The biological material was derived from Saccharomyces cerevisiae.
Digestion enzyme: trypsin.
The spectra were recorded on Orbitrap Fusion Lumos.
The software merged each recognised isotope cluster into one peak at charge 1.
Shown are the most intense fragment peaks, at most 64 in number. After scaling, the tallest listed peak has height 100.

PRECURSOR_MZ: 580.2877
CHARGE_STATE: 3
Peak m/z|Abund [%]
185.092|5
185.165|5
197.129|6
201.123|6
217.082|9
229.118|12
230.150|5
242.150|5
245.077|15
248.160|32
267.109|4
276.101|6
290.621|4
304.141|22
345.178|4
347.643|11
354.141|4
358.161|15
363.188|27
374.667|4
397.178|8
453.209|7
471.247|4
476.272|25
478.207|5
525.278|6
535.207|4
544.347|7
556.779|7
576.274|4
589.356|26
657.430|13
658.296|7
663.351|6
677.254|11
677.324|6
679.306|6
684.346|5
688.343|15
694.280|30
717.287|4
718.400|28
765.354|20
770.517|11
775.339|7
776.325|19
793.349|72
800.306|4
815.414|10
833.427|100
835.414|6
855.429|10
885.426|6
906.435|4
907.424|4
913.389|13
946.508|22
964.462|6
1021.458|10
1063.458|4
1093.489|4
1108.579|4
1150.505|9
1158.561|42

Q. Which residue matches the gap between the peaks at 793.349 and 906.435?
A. Gap 113.086: leucine or isoleucine (L/I), residue mass 113.084.

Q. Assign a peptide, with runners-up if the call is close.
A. NPEHTDVIDELIDTK
Certainty: near certain

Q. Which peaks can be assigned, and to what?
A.
- 201.123: internal-ID-CO
- 217.082: internal-TD
- 229.118: internal-ID
- 230.150: y2-H2O
- 245.077: internal-DE
- 248.160: y2
- 267.109: internal-EH
- 345.178: y3-H2O
- 347.643: b6++
- 354.141: internal-HTD
- 358.161: internal-IDE
- 363.188: y3
- 397.178: b7++
- 453.209: internal-HTDV
- 471.247: internal-IDEL
- 476.272: y4
- 478.207: b4
- 589.356: y5
- 677.254: b6-NH3
- 679.306: internal-PEHTDV
- 694.280: b6
- 718.400: y6
- 765.354: a7
- 775.339: b7-H2O
- 776.325: b7-NH3
- 793.349: b7
- 815.414: y7-H2O
- 833.427: y7
- 906.435: b8
- 946.508: y8
- 1021.458: b9
- 1150.505: b10

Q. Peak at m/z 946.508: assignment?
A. m/z 946.508: y8, the last 8 residues (IDELIDTK), charge 1+.

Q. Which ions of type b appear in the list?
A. b4, b6, b7, b8, b9 and b10.

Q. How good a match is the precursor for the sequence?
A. Compared with the calculated m/z (580.2880), the error amounts to -0.5 ppm.